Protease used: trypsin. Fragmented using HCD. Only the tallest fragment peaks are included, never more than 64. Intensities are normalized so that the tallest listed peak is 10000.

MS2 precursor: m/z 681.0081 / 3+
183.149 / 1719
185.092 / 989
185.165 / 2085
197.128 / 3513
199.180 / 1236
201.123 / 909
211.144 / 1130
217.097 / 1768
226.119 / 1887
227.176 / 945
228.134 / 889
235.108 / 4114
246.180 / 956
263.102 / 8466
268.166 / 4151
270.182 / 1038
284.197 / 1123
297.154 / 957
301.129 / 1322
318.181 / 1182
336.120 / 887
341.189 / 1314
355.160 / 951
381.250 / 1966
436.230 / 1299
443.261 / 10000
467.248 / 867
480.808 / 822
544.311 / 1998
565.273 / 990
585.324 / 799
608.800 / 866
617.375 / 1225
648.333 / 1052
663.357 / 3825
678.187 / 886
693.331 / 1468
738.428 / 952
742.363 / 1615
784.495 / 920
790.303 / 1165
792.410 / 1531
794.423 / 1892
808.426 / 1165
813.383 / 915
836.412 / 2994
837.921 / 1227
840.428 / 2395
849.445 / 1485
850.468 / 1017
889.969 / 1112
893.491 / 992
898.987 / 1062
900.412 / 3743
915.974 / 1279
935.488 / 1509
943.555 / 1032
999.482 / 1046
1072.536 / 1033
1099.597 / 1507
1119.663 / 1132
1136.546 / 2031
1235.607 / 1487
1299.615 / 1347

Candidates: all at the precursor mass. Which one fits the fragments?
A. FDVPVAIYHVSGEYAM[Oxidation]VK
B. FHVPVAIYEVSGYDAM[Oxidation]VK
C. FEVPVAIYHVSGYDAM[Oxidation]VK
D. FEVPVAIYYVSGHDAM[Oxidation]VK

Answer: A
Matching the b and y ions to the spectrum gives 10 for A, 1 for B, 1 for C and 1 for D.

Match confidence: 99%
Ions assigned: 235.108 [a2] | 246.180 [y2] | 263.102 [b2] | 268.166 [PVA internal] | 284.197 [VAI internal] | 381.250 [PVAI internal] | 544.311 [PVAIY internal] | 742.363 [y13 2+] | 808.426 [y15-CH4SO 2+] | 813.383 [y7] | 836.412 [y8-CH4SO] | 840.428 [y15 2+] | 889.969 [y16 2+] | 900.412 [y8] | 935.488 [y9-CH4SO] | 999.482 [y9] | 1072.536 [y10-CH4SO] | 1136.546 [y10] | 1235.607 [y11-CH4SO] | 1299.615 [y11]